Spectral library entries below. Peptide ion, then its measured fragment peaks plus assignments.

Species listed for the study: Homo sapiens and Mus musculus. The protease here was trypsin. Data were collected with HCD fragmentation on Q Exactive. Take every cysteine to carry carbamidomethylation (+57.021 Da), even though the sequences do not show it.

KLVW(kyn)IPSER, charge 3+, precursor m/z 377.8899
83.06	4	?
84.08	33	imm(K-NH3)
86.10	75	imm(L/I)
95.06	5	?
101.11	3	a1
107.06	3	?
112.09	4	imm(R-NH3)
116.07	4	?
120.04	10	?
120.08	6	?
129.10	28	?
130.09	3	?
133.07	4	?
136.08	8	?
146.06	63	?
147.11	3	?
157.10	3	internal-PS-CO
158.09	6	y1-NH3
163.09	3	?
174.06	39	?
175.12	31	y1
183.15	7	?
185.09	4	internal-PS
185.17	3	internal-LV-CO
191.08	10	?
197.17	7	?
209.12	3	?
210.12	5	?
213.16	4	internal-LV
217.08	3	internal-SE
224.18	3	b2-H2O
225.16	3	b2-NH3
241.13	8	?
242.19	10	b2
244.63	31	y4++
254.13	3	?
262.15	10	?
266.17	11	b4++
287.14	2	y2-NH3
290.15	7	internal-VW(kyn)
291.20	3	?
296.12	3	?
304.16	5	y2
323.24	6	b3-H2O
341.26	14	b3
358.28	47	?
359.20	6	?
360.19	3	?
360.23	6	?
361.20	2	?
369.22	3	?
374.17	4	y3-NH3
384.30	6	?
391.19	29	y3
414.75	3	?
438.27	3	?
470.24	8	y4-H2O
471.22	9	y4-NH3
488.25	100	y4
493.22	2	?
496.29	3	?
514.31	4	b4-NH3
531.33	10	b4
601.33	5	y5
Assignment confidence: probable, 90%